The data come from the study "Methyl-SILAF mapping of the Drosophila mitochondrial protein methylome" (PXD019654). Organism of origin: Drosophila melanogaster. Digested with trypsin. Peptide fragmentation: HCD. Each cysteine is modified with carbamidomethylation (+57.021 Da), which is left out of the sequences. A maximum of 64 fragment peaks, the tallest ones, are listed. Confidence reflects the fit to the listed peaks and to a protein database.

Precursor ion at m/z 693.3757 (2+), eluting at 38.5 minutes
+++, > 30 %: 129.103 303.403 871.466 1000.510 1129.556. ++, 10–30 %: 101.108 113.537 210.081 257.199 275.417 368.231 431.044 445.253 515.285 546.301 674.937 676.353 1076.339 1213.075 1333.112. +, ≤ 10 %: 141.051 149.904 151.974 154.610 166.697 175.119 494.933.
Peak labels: 175.119 (y1 +R), 445.253 (y4 +AAQ), 546.301 (y5 +T), 871.466 (y8 +PVE), 1000.510 (y9 +E), 1129.556 (y10 +E), 257.199 (b2 +KK), 515.285 (b4 +EE), 368.231 (b3-18), 101.108 (a1)
Possible identities: {"KKEEPVETAAQR": 0.99}
Calculated monoisotopic mass: 1384.7310 Da
Explained intensity: 46%
Backbone bonds with an ion: 6 of 11
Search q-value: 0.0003
Source protein: Small ribosomal subunit protein mS31 (mRpS31, Q95S88)
Protein positions: 50-61
Organism: Drosophila melanogaster
Measured neutral mass: 1384.737 Da
Order taken from the database: P5-E7, A9-Q11